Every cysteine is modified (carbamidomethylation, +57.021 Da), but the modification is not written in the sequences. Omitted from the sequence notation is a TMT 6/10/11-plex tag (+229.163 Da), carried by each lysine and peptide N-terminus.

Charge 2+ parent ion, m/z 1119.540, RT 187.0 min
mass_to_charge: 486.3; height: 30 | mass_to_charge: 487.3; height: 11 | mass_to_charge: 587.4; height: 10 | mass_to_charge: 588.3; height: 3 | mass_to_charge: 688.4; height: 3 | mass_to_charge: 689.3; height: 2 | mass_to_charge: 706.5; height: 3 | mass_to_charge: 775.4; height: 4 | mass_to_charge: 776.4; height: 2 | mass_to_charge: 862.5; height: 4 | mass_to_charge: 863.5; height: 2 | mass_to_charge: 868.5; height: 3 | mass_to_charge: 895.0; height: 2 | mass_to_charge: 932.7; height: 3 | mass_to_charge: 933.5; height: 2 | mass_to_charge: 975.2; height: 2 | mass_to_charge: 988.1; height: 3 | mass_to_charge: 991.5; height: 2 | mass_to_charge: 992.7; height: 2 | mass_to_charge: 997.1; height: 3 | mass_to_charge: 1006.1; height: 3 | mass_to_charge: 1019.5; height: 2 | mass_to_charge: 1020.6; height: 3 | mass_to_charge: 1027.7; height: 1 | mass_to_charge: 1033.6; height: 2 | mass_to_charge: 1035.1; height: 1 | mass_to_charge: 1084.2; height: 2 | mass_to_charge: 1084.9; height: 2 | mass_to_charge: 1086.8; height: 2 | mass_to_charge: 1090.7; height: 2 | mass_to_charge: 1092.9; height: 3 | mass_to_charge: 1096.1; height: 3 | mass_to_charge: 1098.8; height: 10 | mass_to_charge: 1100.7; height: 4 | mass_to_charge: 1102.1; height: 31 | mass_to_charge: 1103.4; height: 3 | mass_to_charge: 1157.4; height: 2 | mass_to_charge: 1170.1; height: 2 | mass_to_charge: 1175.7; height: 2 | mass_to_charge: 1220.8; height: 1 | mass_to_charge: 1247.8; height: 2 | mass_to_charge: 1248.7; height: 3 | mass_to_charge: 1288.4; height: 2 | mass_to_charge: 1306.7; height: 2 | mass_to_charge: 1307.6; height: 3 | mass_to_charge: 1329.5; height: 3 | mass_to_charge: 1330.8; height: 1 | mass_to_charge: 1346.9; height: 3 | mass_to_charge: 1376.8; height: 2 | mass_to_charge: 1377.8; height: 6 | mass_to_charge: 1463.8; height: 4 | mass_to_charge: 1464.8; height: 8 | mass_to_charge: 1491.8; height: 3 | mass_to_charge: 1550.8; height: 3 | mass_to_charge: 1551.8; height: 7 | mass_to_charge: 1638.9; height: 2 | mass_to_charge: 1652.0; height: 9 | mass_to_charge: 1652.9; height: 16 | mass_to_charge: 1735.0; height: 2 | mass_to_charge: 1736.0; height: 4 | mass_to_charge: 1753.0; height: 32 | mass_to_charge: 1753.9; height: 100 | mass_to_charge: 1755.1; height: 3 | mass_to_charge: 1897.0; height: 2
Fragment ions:
486.3 → y4
587.4 → y5
775.4 → y7
862.5 → y8
932.7 → b6
1019.5 → b7
1247.8 → b9
1376.8 → b10
1463.8 → b11
1652.0 → b13
1753.0 → b14
1100.7 → b8-H2O
1090.7 → a8
487.3 → y4 iso1
588.3 → y5 iso1
776.4 → y7 iso1
863.5 → y8 iso1
Putative peptide: IEESPFSVEESSTTPCPL
Est. probability: 99%
Next best: none found
PTMs: only the fixed ones | Elemental formula: C94[13C]4H153N20[15N]O36S | Calculated monoisotopic mass: 2237.0612 Da | Explained intensity: 32% | Bonds covered: 7 of 17 | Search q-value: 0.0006 | Protein: Splicing factor, suppressor of white-apricot homolog (SFSWAP, Q12872) | Position in protein: 706-723 | Neutral mass: 2237.065 Da

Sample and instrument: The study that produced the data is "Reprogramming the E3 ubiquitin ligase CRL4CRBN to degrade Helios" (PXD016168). Taxonomy: Homo sapiens. Conditions of this sample: run type: fraction series; strain: Jurkat; material: cells; health: T-cell acute lymphoblastic leukemia cell line; time: 4 hours; tmt channels: vehicle (DMSO) x3, ALV1 1 µM, ALV2 1 µM; fraction: 20. Proteins were proteolysed with trypsin. The mass spectrometer used was Orbitrap Fusion Lumos, with CID as the fragmentation method. MS2 resolution: low (0.5 m/z tolerance).